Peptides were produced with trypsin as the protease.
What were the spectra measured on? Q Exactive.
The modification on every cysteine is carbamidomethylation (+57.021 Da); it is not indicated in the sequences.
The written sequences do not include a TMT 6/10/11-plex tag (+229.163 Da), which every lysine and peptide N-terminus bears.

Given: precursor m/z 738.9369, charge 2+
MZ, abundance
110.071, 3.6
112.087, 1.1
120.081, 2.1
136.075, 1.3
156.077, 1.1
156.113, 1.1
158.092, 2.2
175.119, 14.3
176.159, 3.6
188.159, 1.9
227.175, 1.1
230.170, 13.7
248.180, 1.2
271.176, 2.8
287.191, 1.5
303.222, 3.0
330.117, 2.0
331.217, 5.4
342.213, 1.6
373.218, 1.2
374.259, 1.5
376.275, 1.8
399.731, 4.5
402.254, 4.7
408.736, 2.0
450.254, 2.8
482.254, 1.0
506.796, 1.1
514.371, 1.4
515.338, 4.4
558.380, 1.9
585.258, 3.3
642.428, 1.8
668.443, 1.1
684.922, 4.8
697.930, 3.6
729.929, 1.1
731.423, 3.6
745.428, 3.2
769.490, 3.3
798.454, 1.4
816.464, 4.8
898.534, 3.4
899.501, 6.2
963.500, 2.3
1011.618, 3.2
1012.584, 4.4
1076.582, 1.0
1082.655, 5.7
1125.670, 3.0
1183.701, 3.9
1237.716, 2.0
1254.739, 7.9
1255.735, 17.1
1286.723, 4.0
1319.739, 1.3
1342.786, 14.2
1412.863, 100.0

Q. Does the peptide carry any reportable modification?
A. Affirmative: oxidation on M7.

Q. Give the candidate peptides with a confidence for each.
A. TALETAM[+15.9949]LLLR
Reliability: 99%
Competing matches: none found

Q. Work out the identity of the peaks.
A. 175.119 y1 | 230.170 intact tag | 899.501 b7-CH4SO | 1082.655 y10-CH4SO | 331.217 b1 | 816.464 b6 | 402.254 b2 | 1012.584 b8-CH4SO | 515.338 b3 | 898.534 y8-CH4SO | 769.490 y7-CH4SO | 745.428 b5 | 1011.618 y9-CH4SO | 303.222 a1 | 1125.670 b9-CH4SO | 271.176 y2-NH3 | 963.500 b7 | 158.092 y1-NH3 | 408.736 y7-NH3++ | 374.259 a2 | 798.454 b6-H2O | 514.371 y4 | 668.443 y6-CH4SO | 112.087 immonium R-NH3 | 729.929 prec-H2O++ | 1076.582 b8

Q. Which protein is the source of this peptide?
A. T-complex protein 1 subunit gamma (NEMVEDRAFT_v1g237354, A7SLL4), residues 505 to 515.

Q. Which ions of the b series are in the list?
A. b1, b2, b3, b5, b6, b7 and b8.

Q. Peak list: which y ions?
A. y1 and y4.

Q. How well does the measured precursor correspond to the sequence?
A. The computed m/z is 738.9365; the error is therefore +0.5 ppm.